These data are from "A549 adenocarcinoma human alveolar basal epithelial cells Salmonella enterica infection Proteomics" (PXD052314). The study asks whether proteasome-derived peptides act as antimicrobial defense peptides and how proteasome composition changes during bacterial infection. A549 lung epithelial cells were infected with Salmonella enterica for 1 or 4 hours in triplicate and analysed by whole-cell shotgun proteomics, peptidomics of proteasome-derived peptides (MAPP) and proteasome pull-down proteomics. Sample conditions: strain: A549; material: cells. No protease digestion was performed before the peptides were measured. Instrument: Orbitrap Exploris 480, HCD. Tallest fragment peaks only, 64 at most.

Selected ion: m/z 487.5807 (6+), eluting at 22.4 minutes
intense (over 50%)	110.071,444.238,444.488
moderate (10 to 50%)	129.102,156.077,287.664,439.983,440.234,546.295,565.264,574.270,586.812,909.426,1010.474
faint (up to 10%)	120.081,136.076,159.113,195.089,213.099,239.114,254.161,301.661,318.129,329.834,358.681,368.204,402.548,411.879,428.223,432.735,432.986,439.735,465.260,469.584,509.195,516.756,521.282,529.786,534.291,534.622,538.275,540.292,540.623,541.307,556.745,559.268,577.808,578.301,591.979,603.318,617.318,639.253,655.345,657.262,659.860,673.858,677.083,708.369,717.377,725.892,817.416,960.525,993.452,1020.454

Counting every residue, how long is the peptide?
It contains 24 residues.

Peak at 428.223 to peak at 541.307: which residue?
With a residue mass of 113.084, leucine or isoleucine (L/I) matches the gap of 113.084.

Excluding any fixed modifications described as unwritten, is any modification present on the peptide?
No, none to report.

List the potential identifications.
#1 HTMRYKSQDPRNPHNDRFVLSKGH (0.99)

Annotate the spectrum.
imm. H: 110.071
b9^2: 574.270
b9-18^2: 565.264
y1: 156.077
y10^2: 586.812
y2: 213.099
b2: 239.114
y4: 428.223
int(PRN): 368.204
y5: 541.307
y9^2: 529.786
y2-18: 195.089
y15^3: 591.979
y12^3: 469.584
y10-17^2: 578.301
b8^2: 516.756
y11^2: 655.345
imm. F: 120.081
y10-18^2: 577.808
imm. Y: 136.076
int(PRNP): 465.260
y9-17^2: 521.282
b6: 817.416

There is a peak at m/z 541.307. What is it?
The peak at m/z 541.307 is y5: the last 5 residues (LSKGH), charge 1+.

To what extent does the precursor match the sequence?
m/z (calc) = 487.5810; error = -0.6 ppm.

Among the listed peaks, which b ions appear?
b2, b6, b8 and b9.